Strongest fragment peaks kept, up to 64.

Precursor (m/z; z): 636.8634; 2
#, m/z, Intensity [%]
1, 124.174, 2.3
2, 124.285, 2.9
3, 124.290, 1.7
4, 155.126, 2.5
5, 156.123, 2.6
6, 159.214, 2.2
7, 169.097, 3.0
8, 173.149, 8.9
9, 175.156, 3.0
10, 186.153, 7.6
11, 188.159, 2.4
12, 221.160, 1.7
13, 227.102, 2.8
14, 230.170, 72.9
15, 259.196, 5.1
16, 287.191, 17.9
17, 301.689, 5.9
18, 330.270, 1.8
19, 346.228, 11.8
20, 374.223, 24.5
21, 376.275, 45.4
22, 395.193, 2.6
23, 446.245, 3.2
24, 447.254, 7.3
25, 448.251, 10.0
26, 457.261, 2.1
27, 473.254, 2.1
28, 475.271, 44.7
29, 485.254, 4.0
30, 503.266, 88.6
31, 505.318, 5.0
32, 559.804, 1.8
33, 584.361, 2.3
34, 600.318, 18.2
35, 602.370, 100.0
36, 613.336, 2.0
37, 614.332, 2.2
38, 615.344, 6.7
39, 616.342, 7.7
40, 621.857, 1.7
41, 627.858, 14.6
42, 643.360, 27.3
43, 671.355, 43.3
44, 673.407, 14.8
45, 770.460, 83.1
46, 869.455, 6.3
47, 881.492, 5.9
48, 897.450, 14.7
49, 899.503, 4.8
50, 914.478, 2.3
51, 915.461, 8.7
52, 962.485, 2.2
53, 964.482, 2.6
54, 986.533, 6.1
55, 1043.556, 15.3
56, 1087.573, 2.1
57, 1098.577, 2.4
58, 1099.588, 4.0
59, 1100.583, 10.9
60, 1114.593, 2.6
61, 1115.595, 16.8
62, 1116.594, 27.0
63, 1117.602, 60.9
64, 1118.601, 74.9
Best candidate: [+229.1629]-GSEPAPEK[+229.1629]
Conf.: very strong
Chemical formula: C50[13C]8H95N11[15N]2O18
Share of listed intensity explained: 67%
Bond coverage: 7 of 7
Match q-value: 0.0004
Observed mass: 1271.712 Da
Assignments:
169.097 internal PA
227.102 internal EP
230.170 intact tag
259.196 a1
287.191 b1
346.228 a2
374.223 b2
376.275 y1
395.193 internal EPAP
475.271 a3
485.254 b3-H2O
503.266 b3
505.318 y2
584.361 y3-H2O
600.318 b4
602.370 y3
627.858 precursor-H2O++
643.360 a5
671.355 b5
673.407 y4
770.460 y5
869.455 a7
881.492 y6-H2O
897.450 b7
899.503 y6
986.533 y7

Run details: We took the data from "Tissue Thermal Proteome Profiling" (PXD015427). Organism(s): Rattus norvegicus. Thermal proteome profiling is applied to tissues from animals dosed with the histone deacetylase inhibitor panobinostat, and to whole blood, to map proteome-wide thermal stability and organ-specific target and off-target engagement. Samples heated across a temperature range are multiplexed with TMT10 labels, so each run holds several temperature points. Enzymatic digestion was performed using trypsin. Instrument: Q Exactive, HCD.